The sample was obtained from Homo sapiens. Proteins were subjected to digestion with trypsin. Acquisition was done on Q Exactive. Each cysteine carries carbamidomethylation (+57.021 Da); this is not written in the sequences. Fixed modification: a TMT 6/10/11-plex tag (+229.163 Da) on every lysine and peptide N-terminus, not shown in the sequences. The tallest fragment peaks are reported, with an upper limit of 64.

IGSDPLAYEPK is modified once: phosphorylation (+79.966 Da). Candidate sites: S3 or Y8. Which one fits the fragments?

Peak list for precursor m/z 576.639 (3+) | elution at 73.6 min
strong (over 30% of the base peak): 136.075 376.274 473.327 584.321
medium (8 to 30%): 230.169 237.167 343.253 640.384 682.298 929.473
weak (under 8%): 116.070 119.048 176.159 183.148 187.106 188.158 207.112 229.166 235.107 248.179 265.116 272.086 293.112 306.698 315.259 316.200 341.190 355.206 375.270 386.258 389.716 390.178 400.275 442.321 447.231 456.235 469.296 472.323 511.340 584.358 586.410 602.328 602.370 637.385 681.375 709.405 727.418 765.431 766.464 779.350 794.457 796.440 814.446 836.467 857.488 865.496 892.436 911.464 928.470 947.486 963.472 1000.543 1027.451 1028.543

Looking at b4 at 682.298, b5 at 779.350 and b6 at 892.436, the match is with S3, not with Y8. The modification is placed on S3, which gives IGS[Phospho]DPLAYEPK.

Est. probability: 0.99
Assigned peaks:
ion	m/z
y2	473.327
b4-H3PO4	584.321
y1	376.274
Imm-Y	136.075
intact tag	230.169
b4	682.298
y2++	237.167
b1	343.253
b6-H3PO4	794.457
b5-H3PO4	681.375
int(AY-CO)	207.112
b3-H3PO4	469.296
b7-H3PO4	865.496
a1	315.259
b6	892.436
b2	400.275
b5	779.350
int(YE-CO)	265.116
b7	963.472
y4	765.431
y3-H2O	584.358
y5	836.467
int(YE)	293.112
y3	602.370
int(AY)	235.107